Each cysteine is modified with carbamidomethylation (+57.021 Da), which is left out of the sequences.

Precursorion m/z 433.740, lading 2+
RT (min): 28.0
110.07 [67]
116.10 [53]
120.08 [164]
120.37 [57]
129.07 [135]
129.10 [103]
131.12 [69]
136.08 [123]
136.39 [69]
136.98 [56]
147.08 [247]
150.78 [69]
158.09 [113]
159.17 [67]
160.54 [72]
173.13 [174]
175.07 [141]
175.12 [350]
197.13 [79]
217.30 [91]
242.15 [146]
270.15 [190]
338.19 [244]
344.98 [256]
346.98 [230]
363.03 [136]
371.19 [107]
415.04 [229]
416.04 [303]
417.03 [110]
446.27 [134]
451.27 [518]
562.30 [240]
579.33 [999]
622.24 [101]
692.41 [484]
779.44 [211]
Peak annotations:
  175.12 y1
  338.19 y2
  451.27 y3
  579.33 y4
  692.41 y5
  779.44 y6
  175.07 b2
  158.09 y1-NH3
  562.30 y4-NH3
  270.15 b3-H2O
  147.08 a2
  242.15 int LQ
  136.08 imm. Y
Top hit: SSLQLYR, very high
Elemental formula: C38H63N11O12; Calculated monoisotopic mass: 865.4658 Da; Share of listed intensity explained: 58%; Source protein: Centrosomal protein of 68 kDa (CEP68, Q76N32); Species: Homo sapiens; Measured neutral mass: 865.465 Da; Order not fixed by the main ion series: none

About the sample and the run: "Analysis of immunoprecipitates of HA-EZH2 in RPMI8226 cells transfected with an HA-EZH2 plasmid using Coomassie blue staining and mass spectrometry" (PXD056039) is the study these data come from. Derived from Homo sapiens. Sample details: strain: RPMI8226; material: myeloma cell line immunoprecipitate; genotype: transfected with HA-EZH2 plasmid; treatment: anti-HA immunoprecipitation (bait HA-EZH2); extract: anti-HA immunoprecipitate, SDS-PAGE gel band, trypsin digest. The peptides come from proteins digested with trypsin. Note that the data were acquired on LTQ Orbitrap with HCD fragmentation.